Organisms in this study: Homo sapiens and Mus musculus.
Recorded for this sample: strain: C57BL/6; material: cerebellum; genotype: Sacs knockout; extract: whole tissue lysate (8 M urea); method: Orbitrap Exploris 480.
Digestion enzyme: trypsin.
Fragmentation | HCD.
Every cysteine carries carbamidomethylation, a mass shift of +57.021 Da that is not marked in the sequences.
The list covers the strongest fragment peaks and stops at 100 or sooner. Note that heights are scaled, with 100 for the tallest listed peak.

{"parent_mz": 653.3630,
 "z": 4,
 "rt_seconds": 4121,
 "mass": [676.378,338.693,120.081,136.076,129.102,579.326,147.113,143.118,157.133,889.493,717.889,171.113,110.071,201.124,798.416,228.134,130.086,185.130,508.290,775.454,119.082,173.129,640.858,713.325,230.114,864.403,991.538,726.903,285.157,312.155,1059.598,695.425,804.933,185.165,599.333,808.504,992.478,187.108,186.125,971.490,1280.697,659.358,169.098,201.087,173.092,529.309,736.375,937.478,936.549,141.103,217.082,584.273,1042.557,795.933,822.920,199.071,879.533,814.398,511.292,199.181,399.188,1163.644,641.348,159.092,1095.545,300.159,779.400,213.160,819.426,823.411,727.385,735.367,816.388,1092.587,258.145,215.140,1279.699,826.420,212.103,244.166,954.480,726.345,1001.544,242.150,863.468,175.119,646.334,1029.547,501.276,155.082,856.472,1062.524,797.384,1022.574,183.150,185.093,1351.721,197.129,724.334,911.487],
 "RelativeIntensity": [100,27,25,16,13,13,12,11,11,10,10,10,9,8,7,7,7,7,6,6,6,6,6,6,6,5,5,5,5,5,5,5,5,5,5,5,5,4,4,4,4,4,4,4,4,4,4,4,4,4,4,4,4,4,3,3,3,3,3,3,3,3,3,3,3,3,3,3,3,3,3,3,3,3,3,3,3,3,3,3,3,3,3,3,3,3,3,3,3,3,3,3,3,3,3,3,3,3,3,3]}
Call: ESLSGQAAARPLVATVGLNVPASVRF
Certainty: fairly high
Modified residues: none; Formula: C115H192N34O35; Calculated mass: 2609.4289 Da; Mass error: -2.3 ppm; Explained intensity: 57%; Bonds covered: 12 of 25; Protein match: Cytochrome b-c1 complex subunit Rieske, mitochondrial (Uqcrfs1, Q9CR68); Location: 53-78; Order not fixed by the main ion series: E1-S2, L3-R10, P11-V13, S23-F26
What each peak is:
120.08	imm(F)
141.10	internal-PA-CO
143.12	internal-VA-CO
155.08	internal-AT-H2O
169.10	internal-PA
171.11	internal-VA
173.09	internal-AT
173.13	internal-SL-CO
185.17	internal-LV-CO
187.11	internal-SV
197.13	internal-VP
199.07	b(2)-H2O
201.12	internal-SL
213.16	internal-LV
217.08	b(2)
228.13	internal-LN
258.15	internal-LSG
285.16	internal-GLN
312.16	b(3)-H2O
338.69	y(6) 2+
399.19	b(4)-H2O
508.29	y(4)
579.33	y(5)
584.27	b(6)-H2O
640.86	b(13) 2+
659.36	y(6)-NH3
676.38	y(6)
717.89	b(15)-H2O 2+
726.35	b(8)-H2O
726.90	b(15) 2+
775.45	y(7)
795.93	b(17)-H2O 2+
797.38	b(9)-H2O
804.93	b(17) 2+
889.49	y(8)
954.48	b(10)-NH3
971.49	b(10)
1042.56	y(10)-NH3
1059.60	y(10)
1280.70	b(13)
1351.72	b(14)